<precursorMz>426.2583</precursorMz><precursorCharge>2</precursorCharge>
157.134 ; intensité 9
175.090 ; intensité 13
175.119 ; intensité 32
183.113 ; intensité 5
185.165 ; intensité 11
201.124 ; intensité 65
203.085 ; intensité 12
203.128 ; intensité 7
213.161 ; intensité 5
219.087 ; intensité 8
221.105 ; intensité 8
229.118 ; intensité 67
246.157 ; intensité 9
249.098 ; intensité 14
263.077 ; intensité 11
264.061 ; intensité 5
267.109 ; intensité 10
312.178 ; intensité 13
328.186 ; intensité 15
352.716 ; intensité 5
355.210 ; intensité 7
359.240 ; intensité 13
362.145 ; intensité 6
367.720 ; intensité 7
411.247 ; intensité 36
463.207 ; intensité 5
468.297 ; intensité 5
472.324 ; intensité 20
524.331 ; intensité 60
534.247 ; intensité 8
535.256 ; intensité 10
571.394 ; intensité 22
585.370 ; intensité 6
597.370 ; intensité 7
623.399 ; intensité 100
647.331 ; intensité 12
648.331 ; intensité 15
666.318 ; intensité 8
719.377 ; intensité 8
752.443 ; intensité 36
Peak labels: 175.12 -> y1 | 312.18 -> y2 | 411.25 -> y3 | 524.33 -> y4 | 623.40 -> y5 | 752.44 -> y6 | 229.12 -> b2 | 328.19 -> b3 | 367.72 -> y6-H2O++ | 201.12 -> a2 | 185.17 -> int. VI-CO | 213.16 -> int. VI
Call: VEVIVHR
Match probability: 0.99
Mods: none | Error: -0.5 ppm | Cleavages seen: 6 of 6 | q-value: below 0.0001 | Species: Aquifex aeolicus

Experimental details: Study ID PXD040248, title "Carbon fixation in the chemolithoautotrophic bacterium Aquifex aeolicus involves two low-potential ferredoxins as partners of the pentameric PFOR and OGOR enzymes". The sample was sourced from Aquifex aeolicus. Experimental condition: strain: VF5; material: cells; medium: SME mineral medium with H2/CO2 and thiosulfate; time: late exponential phase; extract: soluble fraction. Protease used: trypsin. The peptide ions were fragmented by HCD; the mass spectrometer was Q Exactive.